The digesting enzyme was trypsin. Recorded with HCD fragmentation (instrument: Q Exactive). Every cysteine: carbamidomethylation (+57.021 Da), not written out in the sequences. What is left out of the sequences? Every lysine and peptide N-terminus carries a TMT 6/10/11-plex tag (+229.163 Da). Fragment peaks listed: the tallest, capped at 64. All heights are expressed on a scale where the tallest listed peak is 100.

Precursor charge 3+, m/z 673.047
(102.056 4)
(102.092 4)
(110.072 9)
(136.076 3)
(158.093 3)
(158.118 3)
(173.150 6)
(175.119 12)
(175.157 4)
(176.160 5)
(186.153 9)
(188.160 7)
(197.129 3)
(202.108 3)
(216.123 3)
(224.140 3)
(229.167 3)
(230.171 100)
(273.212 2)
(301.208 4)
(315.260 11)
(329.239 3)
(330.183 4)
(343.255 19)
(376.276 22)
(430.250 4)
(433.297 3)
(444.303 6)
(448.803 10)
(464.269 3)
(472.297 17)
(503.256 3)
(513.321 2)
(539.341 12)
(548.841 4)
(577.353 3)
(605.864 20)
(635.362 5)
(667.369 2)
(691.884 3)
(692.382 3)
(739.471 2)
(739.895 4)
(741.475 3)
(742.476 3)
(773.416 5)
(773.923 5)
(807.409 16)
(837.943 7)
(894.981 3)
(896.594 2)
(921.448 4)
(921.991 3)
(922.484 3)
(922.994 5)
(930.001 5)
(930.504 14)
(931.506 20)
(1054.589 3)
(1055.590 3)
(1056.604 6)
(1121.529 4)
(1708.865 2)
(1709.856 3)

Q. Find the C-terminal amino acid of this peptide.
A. K = lysine.

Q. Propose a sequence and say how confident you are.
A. LEYGDNAEKYK [99%]

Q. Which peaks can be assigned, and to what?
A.
imm E: 102.056
imm Y: 136.076
intact tag: 230.171
a1: 315.260
b1: 343.255
y1: 376.276
a2: 444.303
y3^2+: 448.803
b2: 472.297
y4^2+: 513.321
y2: 539.341
y5^2+: 548.841
y6^2+: 605.864
b3: 635.362
p-NH3^3+: 667.369
y8^2+: 691.884
b4: 692.382
b9^2+: 739.895
y9^2+: 773.416
y9^2+ M+1: 773.923
b5: 807.409
y10^2+: 837.943
y3: 896.594
b6: 921.448
b8: 1121.529

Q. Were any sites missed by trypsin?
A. Yes, 1: after K9.

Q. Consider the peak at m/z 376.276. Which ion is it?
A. That peak, m/z 376.276, is y1: the last residue (K), charge 1+.

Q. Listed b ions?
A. b1, b2, b3, b4, b5, b6, b8 and b9.

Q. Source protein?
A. RNA transcription, translation and transport factor protein (RTRAF, Q9CQE8), residues 90 to 100.